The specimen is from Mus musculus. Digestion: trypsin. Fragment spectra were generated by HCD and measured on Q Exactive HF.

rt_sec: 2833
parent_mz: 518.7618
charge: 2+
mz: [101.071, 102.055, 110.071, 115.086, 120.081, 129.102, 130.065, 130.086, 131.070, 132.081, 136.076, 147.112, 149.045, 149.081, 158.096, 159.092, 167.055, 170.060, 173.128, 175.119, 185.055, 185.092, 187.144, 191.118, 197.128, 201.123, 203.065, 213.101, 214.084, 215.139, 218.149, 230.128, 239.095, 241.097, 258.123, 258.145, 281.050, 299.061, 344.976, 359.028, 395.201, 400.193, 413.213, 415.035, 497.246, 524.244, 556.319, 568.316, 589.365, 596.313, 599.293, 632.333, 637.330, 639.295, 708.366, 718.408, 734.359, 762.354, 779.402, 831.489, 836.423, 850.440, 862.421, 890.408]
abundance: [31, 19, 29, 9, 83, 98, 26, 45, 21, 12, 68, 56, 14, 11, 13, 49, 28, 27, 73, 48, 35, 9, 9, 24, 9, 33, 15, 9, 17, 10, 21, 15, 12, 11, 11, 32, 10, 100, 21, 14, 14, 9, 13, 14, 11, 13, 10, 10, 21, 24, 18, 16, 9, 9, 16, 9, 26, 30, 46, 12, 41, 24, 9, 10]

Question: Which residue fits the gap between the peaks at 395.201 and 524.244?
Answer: Subtraction gives 129.043, which matches the residue mass of glutamate (E) (129.043).

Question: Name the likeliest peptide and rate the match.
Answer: WAAALEGYR (prob. 0.99)

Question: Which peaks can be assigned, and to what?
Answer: imm E = 102.055; imm Y = 136.076; imm W = 159.092; y1 = 175.119; a2 = 230.128; b2 = 258.123; y3 = 395.201; b4 = 400.193; y4 = 524.244; y5 = 637.330; y6 = 708.366; y7 = 779.402; y8 = 850.440

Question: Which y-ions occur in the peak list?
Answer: y1, y3, y4, y5, y6, y7 and y8.

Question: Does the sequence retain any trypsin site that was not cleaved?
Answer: None were missed.

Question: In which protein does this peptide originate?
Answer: GA-binding protein alpha chain (Gabpa, Q00422), residues 166 to 174.

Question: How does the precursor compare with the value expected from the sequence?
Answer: The error is -4.6 ppm, given a calculated m/z of 518.7642.